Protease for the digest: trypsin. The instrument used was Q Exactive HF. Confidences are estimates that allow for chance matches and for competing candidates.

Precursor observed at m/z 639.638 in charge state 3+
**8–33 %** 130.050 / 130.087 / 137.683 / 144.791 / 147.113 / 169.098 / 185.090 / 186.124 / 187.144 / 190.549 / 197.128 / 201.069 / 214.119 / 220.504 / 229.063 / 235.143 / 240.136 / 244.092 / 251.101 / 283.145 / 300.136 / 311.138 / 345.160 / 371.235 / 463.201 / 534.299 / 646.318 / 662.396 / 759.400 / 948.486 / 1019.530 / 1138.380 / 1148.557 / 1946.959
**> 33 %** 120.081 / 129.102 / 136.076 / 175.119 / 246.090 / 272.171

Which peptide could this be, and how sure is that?
MNVYFNEANGDKYVPR (high)

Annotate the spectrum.
- F immonium, 120.081
- Y immonium, 136.076
- y1+, 175.119
- y3++, 186.124
- int VP, 197.128
- int NV, 214.119
- b2-NH3+, 229.063
- int NE, 244.092
- b2+, 246.090
- y2+, 272.171
- int YF-CO, 283.145
- int YF, 311.138
- b3+, 345.160
- y3+, 371.235
- y4+, 534.299
- y5+, 662.396
- y6-H2O+, 759.400
- y8+, 948.486
- y9+, 1019.530
- y10+, 1148.557

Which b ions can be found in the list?
b2 and b3.

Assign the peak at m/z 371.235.
For m/z 371.235, the assignment is y3+: the last 3 residues (VPR), charge 1+.

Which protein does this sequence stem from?
Tubulin beta chain (IFM46972_07774, A0A8H3P4N9, Aspergillus udagawae), residues 67 to 82; it is shared, with other genes numbering 17.